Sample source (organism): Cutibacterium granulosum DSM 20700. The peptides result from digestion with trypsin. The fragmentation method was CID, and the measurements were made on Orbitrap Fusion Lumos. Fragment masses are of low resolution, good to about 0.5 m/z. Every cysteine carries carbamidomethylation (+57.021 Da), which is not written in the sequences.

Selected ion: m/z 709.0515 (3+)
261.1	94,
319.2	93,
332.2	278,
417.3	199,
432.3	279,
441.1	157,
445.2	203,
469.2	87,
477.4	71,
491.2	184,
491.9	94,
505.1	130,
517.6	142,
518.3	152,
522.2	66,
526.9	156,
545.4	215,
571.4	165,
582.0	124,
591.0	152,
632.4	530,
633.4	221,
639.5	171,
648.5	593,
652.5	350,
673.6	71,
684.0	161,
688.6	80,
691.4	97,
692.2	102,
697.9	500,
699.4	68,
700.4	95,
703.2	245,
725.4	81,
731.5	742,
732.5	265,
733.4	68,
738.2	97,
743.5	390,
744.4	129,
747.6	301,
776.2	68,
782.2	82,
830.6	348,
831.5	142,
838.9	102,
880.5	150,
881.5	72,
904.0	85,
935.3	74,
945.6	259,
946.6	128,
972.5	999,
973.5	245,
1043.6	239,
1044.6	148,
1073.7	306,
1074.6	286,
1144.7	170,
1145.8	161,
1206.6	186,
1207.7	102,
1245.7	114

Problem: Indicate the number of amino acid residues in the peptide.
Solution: Length: 20 residues.

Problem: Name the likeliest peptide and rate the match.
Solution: RTALETAHTAQDVVSILSGR
Assignment confidence: confident, 99%

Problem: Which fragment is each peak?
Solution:
y7 731.5
b12^2 648.5
y6 632.4
b13^2 697.9
b7 743.5
y8 830.6
y10 1073.7
b14^2 747.6
y4 432.3
y7 M+1 732.5
y9 945.6
p-H2O^3 703.2
y6 M+1 633.4
y5 545.4
b12-H2O^2 639.5
y11 1144.7
b5 571.4
b8^2 441.1
b10^2 526.9
b11^2 591.0
b8 880.5
y8 M+1 831.5
b7 M+1 744.4
y9 M+1 946.6
b11-H2O^2 582.0
y12 1245.7
y13^2 692.2
y3 319.2
b17^2 904.0
b15-H2O^2 782.2
b7-H2O 725.4
b8 M+1 881.5

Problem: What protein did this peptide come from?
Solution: Ascorbate-specific PTS system EIIA component (L860_07625, A0A9X5LTV5), residues 130 to 149.

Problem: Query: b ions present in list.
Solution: b5, b7, b8, b10, b11, b12, b13, b14 and b17.